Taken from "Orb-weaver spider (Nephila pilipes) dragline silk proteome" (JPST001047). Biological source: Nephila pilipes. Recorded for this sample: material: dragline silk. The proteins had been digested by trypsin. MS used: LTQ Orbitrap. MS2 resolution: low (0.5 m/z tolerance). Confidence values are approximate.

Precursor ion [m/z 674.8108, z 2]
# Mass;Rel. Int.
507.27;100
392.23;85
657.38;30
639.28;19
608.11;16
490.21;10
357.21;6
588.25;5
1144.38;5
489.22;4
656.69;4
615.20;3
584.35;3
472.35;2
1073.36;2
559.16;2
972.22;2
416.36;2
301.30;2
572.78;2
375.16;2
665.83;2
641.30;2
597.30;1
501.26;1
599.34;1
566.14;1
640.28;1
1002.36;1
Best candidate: GVGYGPGGASGAAAAAD (fairly high)
Formula: C56H85N17O22; Monoisotopic mass: 1347.6055 Da; Intensity explained: 7%; Bond coverage: 6 of 16; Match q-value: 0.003; Protein match: Major ampullate spidroin 3B variant 1 (MaSp3B1, A0A8X6QY90); Position in protein: 346-362; Taxon: Nephila pilipes; Measured neutral mass: 1347.607 Da; Specificity: one end was not made by the enzyme; Order taken from the database: G1-Y4, G5-G7, G8-G11, A16-D17
Identified fragments: y6 at 489.22 | b7 at 588.25 | y8-H2O at 615.20 | y13 at 972.22 | b13 at 1002.36 | b14 at 1073.36 | b15 at 1144.38